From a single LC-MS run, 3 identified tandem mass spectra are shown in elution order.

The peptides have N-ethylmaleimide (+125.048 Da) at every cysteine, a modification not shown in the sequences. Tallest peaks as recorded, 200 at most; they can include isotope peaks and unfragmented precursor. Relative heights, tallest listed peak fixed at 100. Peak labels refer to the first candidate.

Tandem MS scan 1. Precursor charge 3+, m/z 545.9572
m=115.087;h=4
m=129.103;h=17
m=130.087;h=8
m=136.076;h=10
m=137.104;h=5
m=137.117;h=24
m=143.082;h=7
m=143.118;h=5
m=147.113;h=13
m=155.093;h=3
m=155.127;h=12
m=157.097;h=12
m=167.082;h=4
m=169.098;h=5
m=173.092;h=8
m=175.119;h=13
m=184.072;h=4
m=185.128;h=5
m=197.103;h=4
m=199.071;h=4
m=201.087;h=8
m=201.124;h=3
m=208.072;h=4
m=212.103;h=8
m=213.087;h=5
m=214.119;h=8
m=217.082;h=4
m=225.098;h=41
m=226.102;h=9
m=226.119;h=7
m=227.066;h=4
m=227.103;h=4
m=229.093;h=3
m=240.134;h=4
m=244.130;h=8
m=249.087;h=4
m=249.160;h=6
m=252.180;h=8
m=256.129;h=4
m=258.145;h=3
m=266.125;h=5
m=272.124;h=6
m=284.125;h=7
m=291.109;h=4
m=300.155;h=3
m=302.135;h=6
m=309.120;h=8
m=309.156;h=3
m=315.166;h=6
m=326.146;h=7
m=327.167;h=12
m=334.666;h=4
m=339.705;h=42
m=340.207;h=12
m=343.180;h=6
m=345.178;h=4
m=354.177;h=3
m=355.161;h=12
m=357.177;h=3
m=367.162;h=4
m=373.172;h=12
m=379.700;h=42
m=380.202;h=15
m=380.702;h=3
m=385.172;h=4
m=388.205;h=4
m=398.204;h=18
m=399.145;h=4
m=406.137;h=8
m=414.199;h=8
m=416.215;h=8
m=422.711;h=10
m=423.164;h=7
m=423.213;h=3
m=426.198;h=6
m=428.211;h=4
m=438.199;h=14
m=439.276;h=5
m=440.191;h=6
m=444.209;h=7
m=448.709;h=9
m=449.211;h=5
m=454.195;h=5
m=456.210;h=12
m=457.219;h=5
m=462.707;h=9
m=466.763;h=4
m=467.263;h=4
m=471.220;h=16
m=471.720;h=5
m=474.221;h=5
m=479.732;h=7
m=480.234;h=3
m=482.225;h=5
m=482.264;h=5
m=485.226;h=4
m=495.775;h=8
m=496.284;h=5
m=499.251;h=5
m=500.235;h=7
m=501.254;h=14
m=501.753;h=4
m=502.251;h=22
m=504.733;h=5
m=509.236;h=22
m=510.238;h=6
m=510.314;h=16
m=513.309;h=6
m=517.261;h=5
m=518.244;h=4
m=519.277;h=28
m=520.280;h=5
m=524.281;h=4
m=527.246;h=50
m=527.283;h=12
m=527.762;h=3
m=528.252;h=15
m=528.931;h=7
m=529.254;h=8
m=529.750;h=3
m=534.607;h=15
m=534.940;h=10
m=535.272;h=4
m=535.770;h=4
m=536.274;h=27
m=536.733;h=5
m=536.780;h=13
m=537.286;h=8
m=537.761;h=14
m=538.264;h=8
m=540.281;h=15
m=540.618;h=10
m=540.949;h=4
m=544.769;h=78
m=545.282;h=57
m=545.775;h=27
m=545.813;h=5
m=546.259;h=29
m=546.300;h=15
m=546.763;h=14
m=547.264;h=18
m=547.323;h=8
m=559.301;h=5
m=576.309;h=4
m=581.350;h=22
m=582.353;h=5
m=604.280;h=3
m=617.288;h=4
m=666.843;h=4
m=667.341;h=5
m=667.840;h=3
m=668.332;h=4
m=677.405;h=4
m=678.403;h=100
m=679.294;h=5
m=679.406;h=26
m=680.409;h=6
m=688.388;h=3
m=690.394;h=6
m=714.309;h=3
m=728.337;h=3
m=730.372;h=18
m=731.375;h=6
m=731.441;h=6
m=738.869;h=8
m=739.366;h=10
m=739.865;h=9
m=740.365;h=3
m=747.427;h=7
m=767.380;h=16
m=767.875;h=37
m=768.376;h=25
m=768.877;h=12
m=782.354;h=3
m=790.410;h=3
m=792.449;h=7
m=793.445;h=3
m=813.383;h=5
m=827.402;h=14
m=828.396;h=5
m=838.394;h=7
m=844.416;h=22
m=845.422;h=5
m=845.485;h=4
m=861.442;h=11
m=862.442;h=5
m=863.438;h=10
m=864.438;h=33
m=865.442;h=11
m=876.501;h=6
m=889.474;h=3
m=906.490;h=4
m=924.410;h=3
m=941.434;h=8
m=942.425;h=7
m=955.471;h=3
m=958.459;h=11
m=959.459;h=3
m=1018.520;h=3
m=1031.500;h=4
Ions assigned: 155.127 = y1, 439.276 = y4, 510.314 = y5, 581.350 = y6, 678.403 = y7, 339.705 = y7++, 792.449 = y8, 906.490 = y9, 559.301 = y11++, 519.277 = b5, 730.372 = b7, 844.416 = b8, 422.711 = b8++, 958.459 = b9, 479.732 = b9++, 137.117 = y1-H2O, 388.205 = b4-NH3, 502.251 = b5-NH3, 300.155 = b6-NH3++, 357.177 = b7-NH3++, 414.199 = b8-NH3++, 941.434 = b9-NH3, 471.220 = b9-NH3++, 540.281 = prec-NH3+++, 240.134 = internal PAA, 326.146 = internal PNN, 354.177 = internal NPAA, 440.191 = internal NNPN, 524.281 = internal PAANGI, 340.207 = y7++ iso1, 423.213 = b8++ iso1, 471.720 = b9-NH3++ iso1, 480.234 = b9++ iso1, 520.280 = b5 iso1, 540.618 = prec-NH3+++ iso1, 540.949 = prec-NH3+++ iso2, 582.353 = y6 iso1, 679.406 = y7 iso1, 680.409 = y7 iso2, 731.375 = b7 iso1, 845.422 = b8 iso1, 959.459 = b9 iso1
First choice: K(+8.01)GPNNPNNNPAANGIK(+8.01)
Posterior probability: 0.99
Formula: C55[13C]12H110N20[15N]4O23
Precursor error: +2.3 ppm
Source protein: TAR DNA-binding protein 43 (TBPH, Q8SXP8)
Order not fixed by the main ion series: K1-N5, P6-N7, N13-I15

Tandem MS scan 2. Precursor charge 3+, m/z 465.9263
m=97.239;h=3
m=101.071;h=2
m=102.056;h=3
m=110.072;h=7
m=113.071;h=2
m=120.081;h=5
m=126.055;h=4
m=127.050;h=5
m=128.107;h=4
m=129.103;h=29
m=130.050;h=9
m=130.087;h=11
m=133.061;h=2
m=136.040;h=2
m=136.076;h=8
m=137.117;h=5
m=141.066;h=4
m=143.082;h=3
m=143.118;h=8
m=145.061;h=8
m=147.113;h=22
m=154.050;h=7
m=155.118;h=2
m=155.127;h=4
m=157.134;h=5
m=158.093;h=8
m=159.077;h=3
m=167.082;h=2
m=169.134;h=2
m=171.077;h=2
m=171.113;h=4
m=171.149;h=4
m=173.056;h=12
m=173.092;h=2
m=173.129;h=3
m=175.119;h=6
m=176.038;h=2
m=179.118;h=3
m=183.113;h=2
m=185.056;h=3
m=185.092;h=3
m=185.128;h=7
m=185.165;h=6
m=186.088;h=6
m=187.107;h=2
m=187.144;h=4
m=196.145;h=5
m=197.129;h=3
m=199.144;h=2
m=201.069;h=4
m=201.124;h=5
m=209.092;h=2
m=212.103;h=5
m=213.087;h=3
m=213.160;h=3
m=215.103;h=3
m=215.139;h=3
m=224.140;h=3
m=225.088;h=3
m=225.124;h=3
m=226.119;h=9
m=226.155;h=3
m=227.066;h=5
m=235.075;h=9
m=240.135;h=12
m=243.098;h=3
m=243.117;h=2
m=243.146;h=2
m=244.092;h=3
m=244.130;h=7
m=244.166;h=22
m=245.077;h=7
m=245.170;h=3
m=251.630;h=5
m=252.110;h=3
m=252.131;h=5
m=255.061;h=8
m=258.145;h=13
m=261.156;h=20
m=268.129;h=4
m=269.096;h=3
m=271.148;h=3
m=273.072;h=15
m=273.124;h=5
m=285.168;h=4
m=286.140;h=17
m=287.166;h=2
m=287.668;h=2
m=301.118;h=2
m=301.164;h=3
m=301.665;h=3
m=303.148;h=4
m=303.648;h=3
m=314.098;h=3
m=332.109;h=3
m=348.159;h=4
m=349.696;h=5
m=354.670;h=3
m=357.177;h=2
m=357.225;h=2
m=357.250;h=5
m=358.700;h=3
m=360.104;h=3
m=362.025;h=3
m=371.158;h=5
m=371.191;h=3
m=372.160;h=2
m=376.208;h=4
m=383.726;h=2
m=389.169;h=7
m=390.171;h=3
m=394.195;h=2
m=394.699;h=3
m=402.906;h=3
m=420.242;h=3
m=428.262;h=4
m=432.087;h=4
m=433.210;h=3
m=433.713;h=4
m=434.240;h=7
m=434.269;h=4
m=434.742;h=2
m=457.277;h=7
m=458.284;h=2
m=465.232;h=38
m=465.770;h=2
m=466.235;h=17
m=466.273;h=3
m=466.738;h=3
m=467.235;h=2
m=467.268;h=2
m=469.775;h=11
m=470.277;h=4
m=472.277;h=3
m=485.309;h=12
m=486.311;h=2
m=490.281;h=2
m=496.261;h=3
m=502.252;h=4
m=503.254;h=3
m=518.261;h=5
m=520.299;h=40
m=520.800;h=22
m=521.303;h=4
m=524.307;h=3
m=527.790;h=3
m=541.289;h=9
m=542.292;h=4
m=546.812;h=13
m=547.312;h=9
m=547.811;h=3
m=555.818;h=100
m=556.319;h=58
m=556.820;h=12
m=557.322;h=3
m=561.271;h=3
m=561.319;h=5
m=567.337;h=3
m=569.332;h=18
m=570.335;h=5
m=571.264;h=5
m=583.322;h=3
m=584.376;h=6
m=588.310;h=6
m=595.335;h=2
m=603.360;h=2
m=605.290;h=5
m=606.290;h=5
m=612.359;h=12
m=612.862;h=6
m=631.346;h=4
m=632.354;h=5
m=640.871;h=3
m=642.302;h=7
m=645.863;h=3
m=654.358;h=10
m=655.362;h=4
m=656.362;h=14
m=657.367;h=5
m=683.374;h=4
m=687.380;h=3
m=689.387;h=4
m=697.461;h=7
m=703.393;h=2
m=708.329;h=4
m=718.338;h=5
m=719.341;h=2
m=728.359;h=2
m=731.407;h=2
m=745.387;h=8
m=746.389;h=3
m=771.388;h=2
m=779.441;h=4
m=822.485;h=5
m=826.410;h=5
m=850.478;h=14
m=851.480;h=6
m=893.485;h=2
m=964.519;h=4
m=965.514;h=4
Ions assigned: 147.113 = y1, 261.156 = y2, 457.277 = y4, 683.374 = y6, 420.242 = y7++, 469.775 = y8++, 520.299 = y9++, 555.818 = y10++, 612.359 = y11++, 640.871 = y12++, 173.056 = b2, 286.140 = b3, 357.177 = b4, 129.103 = y1-H2O, 130.087 = y1-NH3, 243.146 = y2-H2O, 244.130 = y2-NH3, 546.812 = y10-H2O++, 603.360 = y11-H2O++, 632.354 = y12-NH3++, 268.129 = b3-H2O, 145.061 = a2, 258.145 = a3, 357.225 = internal TVR, 428.262 = internal ATVR, 102.056 = imm E, 458.284 = y4 iso1, 470.277 = y8++ iso1, 520.800 = y9++ iso1, 521.303 = y9++ iso2, 547.312 = y10-H2O++ iso1, 547.811 = y10-H2O++ iso2, 556.319 = y10++ iso1, 556.820 = y10++ iso2, 557.322 = y10++ iso3, 612.862 = y11++ iso1
First choice: N(+0.98)GLATVRPEPVNK
Posterior probability: 0.99
Formula: C60H102N18O20
Precursor error: +3.8 ppm
Order not fixed by the main ion series: P8-E9, P10-V11

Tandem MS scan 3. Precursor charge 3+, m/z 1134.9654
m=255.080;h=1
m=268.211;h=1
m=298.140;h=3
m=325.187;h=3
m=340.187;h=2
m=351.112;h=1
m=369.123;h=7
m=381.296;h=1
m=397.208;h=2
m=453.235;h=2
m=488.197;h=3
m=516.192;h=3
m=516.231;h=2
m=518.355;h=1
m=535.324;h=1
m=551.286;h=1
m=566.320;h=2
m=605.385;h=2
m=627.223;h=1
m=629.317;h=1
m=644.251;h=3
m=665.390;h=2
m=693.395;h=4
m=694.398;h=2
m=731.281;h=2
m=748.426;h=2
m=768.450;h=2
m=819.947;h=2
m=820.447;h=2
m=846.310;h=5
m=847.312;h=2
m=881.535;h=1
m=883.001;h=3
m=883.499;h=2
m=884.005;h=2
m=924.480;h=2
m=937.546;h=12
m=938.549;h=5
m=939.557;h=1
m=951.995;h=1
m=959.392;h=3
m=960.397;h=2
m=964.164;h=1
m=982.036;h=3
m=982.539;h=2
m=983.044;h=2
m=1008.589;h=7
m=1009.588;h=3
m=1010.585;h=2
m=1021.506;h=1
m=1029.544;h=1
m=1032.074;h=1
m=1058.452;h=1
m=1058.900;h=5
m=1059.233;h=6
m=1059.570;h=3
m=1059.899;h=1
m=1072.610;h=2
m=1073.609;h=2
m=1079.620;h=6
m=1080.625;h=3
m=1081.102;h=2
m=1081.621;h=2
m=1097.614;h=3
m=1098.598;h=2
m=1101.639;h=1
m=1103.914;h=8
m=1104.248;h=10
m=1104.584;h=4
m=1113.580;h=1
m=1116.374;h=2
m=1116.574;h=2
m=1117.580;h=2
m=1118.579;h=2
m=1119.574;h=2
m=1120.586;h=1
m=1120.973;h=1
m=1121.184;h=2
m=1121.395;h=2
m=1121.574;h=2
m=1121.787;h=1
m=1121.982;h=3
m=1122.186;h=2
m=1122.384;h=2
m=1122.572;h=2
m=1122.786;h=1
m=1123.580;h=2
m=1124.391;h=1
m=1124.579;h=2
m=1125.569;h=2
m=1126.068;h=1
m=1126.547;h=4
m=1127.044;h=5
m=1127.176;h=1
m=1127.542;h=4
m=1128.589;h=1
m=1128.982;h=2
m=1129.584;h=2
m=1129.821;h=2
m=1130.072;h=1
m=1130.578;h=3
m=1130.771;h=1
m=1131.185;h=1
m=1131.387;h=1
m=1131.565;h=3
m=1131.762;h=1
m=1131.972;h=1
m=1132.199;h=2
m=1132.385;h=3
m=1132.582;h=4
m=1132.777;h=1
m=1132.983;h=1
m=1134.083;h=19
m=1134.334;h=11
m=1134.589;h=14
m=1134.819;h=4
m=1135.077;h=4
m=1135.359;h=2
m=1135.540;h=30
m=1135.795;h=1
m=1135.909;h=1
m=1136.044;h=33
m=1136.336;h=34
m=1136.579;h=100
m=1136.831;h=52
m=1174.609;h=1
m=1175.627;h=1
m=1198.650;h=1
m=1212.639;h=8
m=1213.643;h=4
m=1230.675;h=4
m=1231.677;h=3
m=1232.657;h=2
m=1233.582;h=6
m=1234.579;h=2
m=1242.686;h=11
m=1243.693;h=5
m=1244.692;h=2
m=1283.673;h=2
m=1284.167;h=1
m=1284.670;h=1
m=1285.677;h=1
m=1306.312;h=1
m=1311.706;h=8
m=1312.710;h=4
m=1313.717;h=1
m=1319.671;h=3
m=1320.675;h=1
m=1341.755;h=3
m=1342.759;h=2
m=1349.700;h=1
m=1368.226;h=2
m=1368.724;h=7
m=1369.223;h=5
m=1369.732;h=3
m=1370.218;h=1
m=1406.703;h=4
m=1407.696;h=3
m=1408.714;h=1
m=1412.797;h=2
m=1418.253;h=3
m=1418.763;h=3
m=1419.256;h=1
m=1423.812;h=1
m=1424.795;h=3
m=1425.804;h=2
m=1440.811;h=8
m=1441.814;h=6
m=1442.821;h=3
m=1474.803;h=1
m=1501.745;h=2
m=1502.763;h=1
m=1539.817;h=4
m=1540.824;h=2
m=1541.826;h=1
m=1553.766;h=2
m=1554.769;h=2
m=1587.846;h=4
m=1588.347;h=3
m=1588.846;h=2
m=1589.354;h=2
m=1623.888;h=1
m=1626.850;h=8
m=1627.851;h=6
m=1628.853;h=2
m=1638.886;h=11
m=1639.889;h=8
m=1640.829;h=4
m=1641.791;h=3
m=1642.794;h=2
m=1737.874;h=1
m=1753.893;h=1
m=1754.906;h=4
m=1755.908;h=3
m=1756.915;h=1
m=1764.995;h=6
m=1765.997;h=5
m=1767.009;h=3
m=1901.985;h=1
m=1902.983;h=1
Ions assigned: 937.546 = y9, 1008.589 = y10, 1079.620 = y11, 1242.686 = y12, 1341.755 = y13, 1412.797 = y14, 1638.886 = y16, 819.947 = y16++, 982.036 = y19++, 693.395 = b6, 1101.639 = b10, 1230.675 = b11, 1440.811 = b13, 1764.995 = b16, 883.001 = b16++, 1081.102 = b20++, 694.398 = b6 iso1, 820.447 = y16++ iso1, 883.499 = b16++ iso1, 884.005 = b16++ iso2, 938.549 = y9 iso1, 939.557 = y9 iso2, 982.539 = y19++ iso1, 983.044 = y19++ iso2, 1009.588 = y10 iso1, 1010.585 = y10 iso2, 1080.625 = y11 iso1, 1081.621 = y11 iso2, 1231.677 = b11 iso1, 1243.693 = y12 iso1, 1244.692 = y12 iso2, 1342.759 = y13 iso1, 1441.814 = b13 iso1, 1442.821 = b13 iso2, 1639.889 = y16 iso1, 1765.997 = b16 iso1, 1767.009 = b16 iso2
First choice: EIVTHLPPLTEPLPNLPEAVYAAPLAESAITK(+8.01)
Posterior probability: 0.90
Formula: C151[13C]6H252N34[15N]2O47
Precursor error: +4.9 ppm
Source protein: Mitochondrial-processing peptidase subunit alpha (Mppa, Q7K3W2)
Order not fixed by the main ion series: E1-L6, P7-T10, P12-L13, P14-L16, P17-E18, P24-K32

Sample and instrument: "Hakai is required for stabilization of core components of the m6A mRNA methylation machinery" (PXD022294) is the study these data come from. Taxon: Drosophila melanogaster. Conditions of this sample: strain: S2R+; material: cells; silac mix: Hakai knockdown (heavy) vs lacZ control knockdown (light), forward. The digesting enzyme was trypsin. Acquired on Q Exactive Plus with HCD.